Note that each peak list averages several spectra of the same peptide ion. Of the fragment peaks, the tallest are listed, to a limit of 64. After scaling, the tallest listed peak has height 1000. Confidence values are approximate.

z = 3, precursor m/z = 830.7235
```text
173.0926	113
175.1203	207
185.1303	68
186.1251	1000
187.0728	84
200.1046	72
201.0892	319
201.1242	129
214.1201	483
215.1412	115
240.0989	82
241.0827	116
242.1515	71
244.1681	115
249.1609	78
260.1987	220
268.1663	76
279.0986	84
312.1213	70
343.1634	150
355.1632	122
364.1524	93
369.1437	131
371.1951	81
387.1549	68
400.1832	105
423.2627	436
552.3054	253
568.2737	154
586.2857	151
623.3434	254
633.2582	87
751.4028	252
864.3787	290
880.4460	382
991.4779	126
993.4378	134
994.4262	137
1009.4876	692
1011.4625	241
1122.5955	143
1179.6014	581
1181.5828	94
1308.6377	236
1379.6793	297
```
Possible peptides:
1) N[Deamidated]VEGSVYDFVAEGIEEQAEYLK (very high)
PTMs: deamidation on N1 | Chemical formula: C111H164N24O41 | Explained intensity: 53%
Interpreted peaks: 1009.4876 (y8+); 1179.6014 (y10+); 423.2627 (y3+); 880.4460 (y7+); 201.0892 (int(AE)); 1379.6793 (y12+); 623.3434 (y5+); 552.3054 (y4+); 751.4028 (y6+); 1308.6377 (y11+); 260.1987 (y2+); 994.4262 (b9-H2O+); 369.1437 (int(EEQ-H2O)); 991.4779 (y8-H2O+); 173.0926 (int(AE-CO)); 364.1524 (int(AEY)); 187.0728 (int(EG)); 279.0986 (int(YD)); 371.1951 (int(AEGI)); 200.1046 (int(QA)); 387.1549 (int(EEQ))

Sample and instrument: organism=Escherichia coli. The peptide ions were fragmented by HCD.